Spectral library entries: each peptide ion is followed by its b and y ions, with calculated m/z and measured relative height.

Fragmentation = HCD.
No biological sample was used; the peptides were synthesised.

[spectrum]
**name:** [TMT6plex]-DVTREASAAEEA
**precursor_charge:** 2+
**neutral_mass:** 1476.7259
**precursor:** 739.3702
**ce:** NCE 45
|| m/z || Rel. Int. || assignment ||
|| 1259.643 || 1 || b(10) ||
|| 1133.543 || 18 || y(11) ||
|| 1130.600 || 3 || b(9) ||
|| 1059.563 || 8 || b(8) ||
|| 1034.475 || 4 || y(10) ||
|| 988.526 || 5 || b(7) ||
|| 830.457 || 3 || b(5) ||
|| 701.414 || 4 || b(4) ||
|| 694.846 || 8 || b(11) 2+ ||
|| 630.325 || 26 || b(10) 2+ ||
|| 565.804 || 26 || b(9) 2+ ||
|| 545.313 || 41 || b(3) ||
|| 530.285 || 41 || b(8) 2+ ||
|| 494.767 || 31 || b(7) 2+ ||
|| 451.251 || 12 || b(6) 2+ ||
|| 444.266 || 59 || b(2) ||
|| 348.140 || 3 || y(3) ||
|| 345.197 || 100 || b(1) ||
|| 219.098 || 8 || y(2) ||

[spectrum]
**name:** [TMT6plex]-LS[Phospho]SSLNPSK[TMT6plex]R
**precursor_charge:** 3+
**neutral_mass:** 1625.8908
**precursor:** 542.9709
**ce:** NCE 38
|| m/z || Rel. Int. || assignment ||
|| 911.444 || 12 || b(6) ||
|| 830.505 || 7 || y(5) ||
|| 726.897 || 24 || b(9) 2+ ||
|| 716.462 || 30 || y(4) ||
|| 684.317 || 14 || b(4) ||
|| 619.409 || 4 || y(3) ||
|| 559.330 || 86 || y(8) 2+ ||
|| 515.814 || 22 || y(7) 2+ ||
|| 472.298 || 28 || y(6) 2+ ||
|| 415.756 || 33 || y(5) 2+ ||
|| 358.734 || 83 || y(4) 2+ ||
|| 343.254 || 58 || b(1) ||
|| 310.208 || 3 || y(3) 2+ ||
|| 266.692 || 8 || y(2) 2+ ||
|| 175.119 || 100 || y(1) ||

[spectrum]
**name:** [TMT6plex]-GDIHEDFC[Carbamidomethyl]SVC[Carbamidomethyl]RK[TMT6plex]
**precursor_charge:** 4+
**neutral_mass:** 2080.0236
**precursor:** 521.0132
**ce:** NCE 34
|| m/z || Rel. Int. || assignment ||
|| 783.871 || 4 || y(10) 2+ ||
|| 715.342 || 85 || y(9) 2+ ||
|| 652.362 || 4 || b(4) ||
|| 650.821 || 50 || y(8) 2+ ||
|| 602.269 || 2 || b(8) 2+ ||
|| 593.307 || 36 || y(7) 2+ ||
|| 569.259 || 2 || b(12) 3+ ||
|| 560.611 || 33 || y(11) 3+ ||
|| 522.917 || 53 || y(10) 3+ ||
|| 522.253 || 4 || b(7) 2+ ||
|| 519.773 || 14 || y(6) 2+ ||
|| 515.303 || 59 || b(3) ||
|| 448.719 || 21 || b(6) 2+ ||
|| 439.758 || 6 || y(5) 2+ ||
|| 402.219 || 100 || b(2) ||
|| 396.242 || 2 || y(4) 2+ ||
|| 391.206 || 11 || b(5) 2+ ||
|| 376.276 || 6 || y(1) ||
|| 346.707 || 1 || y(3) 2+ ||
|| 326.684 || 30 || b(4) 2+ ||